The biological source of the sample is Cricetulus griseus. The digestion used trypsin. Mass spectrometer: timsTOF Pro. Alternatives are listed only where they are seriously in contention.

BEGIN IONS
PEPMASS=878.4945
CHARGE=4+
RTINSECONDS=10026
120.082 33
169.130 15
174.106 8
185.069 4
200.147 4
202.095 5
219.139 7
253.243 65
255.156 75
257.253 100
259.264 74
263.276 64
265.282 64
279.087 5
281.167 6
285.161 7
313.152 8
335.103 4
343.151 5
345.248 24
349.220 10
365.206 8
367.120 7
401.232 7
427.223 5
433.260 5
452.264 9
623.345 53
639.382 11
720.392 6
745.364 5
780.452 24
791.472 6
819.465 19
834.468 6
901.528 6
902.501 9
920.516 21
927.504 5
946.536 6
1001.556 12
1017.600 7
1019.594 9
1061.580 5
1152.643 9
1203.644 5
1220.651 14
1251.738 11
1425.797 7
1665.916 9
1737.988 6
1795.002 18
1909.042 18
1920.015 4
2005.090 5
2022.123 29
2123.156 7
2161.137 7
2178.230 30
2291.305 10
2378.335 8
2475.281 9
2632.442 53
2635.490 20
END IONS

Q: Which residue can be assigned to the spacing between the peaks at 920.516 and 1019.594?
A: The gap equals 99.078 and corresponds to valine (V), which has a residue mass of 99.068.

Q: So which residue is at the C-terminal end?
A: R, arginine.

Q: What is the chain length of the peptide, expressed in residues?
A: Peptide length = 27 residues.

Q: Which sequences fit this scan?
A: [TMTpro]-GFNPVTVNSLGVLNGAQLFSLNK[TMTpro]DELR
Conf.: very strong

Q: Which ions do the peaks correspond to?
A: {"y(9)": 1425.797, "y(12)": 1737.988, "y(13)": 1795.002, "y(14)": 1909.042, "y(15)": 2022.123, "y(17)": 2178.230, "y(18)": 2291.305, "y(19)": 2378.335, "y(25)+++": 1001.556, "b(3)": 623.345, "b(4)": 720.392, "b(5)": 819.465, "b(6)": 920.516, "b(7)": 1019.594, "b(9)": 1220.651, "y(6)-NH3": 1061.580, "y(15)-NH3": 2005.090, "b(6)-H2O": 902.501, "b(9)-NH3": 1203.644, "a(5)": 791.472, "Imm-F": 120.082}

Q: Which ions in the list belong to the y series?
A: y9, y12, y13, y14, y15, y17, y18, y19 and y25.

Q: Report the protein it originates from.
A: Epidermal growth factor receptor kinase substrate 8 (H671_8g19417, A0A061I028), residues 739 to 765 (other genes whose proteins hold it: 1).